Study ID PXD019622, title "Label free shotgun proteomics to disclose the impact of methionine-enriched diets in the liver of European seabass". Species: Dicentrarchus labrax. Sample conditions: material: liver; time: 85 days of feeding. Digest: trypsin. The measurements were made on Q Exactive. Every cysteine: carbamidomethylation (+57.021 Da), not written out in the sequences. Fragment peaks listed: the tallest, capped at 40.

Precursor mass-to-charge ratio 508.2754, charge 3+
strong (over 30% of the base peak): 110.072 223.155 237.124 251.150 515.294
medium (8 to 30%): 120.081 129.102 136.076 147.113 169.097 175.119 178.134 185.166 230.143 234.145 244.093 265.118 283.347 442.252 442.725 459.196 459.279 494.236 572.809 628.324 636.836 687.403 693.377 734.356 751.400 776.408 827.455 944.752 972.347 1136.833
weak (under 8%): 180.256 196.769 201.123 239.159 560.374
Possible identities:
* HLQDIGTLADQRR [99%]
PTMs: none
Formula: C63H107N23O21
Calculated monoisotopic mass: 1521.8012 Da
Precursor mass error: +2.1 ppm
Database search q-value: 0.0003
Protein match: Importin 7 (ipo7, A0A8C4EP22)
Protein positions: 992-1004
Organism: Dicentrarchus labrax
Observed mass: 1521.804 Da
Order not fixed by the main ion series: I5-D10, Q11-R12
Peak labels: 110.072 is Imm-H, 175.119 is y1, 223.155 is a2, 230.143 is y3²⁺, 244.093 is internal QD, 251.150 is b2, 442.252 is y3-NH3, 459.279 is y3, 494.236 is b4, 515.294 is y9²⁺, 572.809 is y10²⁺, 636.836 is y11²⁺, 693.377 is y12²⁺